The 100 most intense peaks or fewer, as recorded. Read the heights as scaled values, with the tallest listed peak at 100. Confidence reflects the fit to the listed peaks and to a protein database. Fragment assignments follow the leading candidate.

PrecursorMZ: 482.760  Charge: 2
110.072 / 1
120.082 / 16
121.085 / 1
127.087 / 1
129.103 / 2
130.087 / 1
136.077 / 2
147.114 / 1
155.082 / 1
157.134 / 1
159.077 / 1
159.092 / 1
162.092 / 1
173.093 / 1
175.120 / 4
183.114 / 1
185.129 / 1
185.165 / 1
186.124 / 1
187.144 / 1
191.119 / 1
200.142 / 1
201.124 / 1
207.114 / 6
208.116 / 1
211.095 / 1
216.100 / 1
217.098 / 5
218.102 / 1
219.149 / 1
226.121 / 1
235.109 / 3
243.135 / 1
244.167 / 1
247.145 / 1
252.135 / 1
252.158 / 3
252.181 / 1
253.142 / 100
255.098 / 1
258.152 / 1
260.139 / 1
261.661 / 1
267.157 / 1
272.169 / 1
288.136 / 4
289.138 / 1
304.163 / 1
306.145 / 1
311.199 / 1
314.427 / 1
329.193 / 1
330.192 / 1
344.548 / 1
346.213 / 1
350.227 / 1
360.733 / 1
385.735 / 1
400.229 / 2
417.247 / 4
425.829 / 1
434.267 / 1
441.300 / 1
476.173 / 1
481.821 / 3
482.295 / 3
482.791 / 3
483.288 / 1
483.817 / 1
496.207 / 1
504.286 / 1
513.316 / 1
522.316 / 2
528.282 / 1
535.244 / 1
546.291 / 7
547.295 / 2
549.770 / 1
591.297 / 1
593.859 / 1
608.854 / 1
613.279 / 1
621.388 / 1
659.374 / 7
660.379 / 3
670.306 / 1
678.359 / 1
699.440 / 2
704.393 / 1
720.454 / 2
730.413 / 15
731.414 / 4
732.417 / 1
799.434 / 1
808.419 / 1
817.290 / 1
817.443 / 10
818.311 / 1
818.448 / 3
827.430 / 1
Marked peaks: 147.114 is y1, 346.213 is y3, 417.247 is y4, 546.291 is y5, 659.374 is y6, 330.192 is y6++, 730.413 is y7, 817.443 is y8, 235.109 is b2, 306.145 is b3, 129.103 is y1-H2O, 130.087 is y1-NH3, 200.142 is y2-H2O, 201.124 is y2-NH3, 528.282 is y5-H2O, 799.434 is y8-H2O, 217.098 is b2-H2O, 288.136 is b3-H2O, 207.114 is a2, 120.082 is imm F, 121.085 is imm F M+1, 208.116 is a2 M+1, 218.102 is b2-H2O M+1, 289.138 is b3-H2O M+1, 547.295 is y5 M+1, 660.379 is y6 M+1, 731.414 is y7 M+1, 732.417 is y7 M+2, 818.448 is y8 M+1
Putative IDs:
#1 FSALEAQAK 60%
#2 FSALELER 35%
Neutral mass: 963.505 Da

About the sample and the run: In terms of species, the sample is from Homo sapiens. MS/MS fragmentation: HCD.